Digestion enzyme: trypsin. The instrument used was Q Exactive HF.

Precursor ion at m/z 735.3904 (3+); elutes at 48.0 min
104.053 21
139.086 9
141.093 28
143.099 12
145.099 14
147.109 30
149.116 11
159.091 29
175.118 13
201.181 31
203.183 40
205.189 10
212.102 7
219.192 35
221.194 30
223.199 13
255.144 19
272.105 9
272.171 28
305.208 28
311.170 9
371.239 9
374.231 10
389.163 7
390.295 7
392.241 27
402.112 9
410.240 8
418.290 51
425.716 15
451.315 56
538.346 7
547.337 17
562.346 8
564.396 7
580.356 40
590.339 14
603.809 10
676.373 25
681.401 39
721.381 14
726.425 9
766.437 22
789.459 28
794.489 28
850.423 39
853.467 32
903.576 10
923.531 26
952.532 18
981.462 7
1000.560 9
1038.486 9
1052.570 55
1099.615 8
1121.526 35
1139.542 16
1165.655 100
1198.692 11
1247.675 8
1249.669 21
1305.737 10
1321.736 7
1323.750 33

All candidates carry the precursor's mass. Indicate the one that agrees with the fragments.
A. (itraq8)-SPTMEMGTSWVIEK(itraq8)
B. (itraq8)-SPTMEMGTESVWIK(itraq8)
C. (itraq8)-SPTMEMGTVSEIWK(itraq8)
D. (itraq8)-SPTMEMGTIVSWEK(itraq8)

(itraq8)-SPTMEMGTIVSWEK(itraq8), option D. Matched b and y fragment ions: 9 for A, 9 for B, 8 for C and 12 for D.

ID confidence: confident
Peak labels:
451.315,y1
580.356,y2
766.437,y3
853.467,y4
952.532,y5
392.241,b1
590.339,b3
721.381,b4
850.423,b5
981.462,b6
1038.486,b7
1139.542,b8
1121.526,b8-H2O
562.346,a3
104.053,imm. M
159.091,imm. W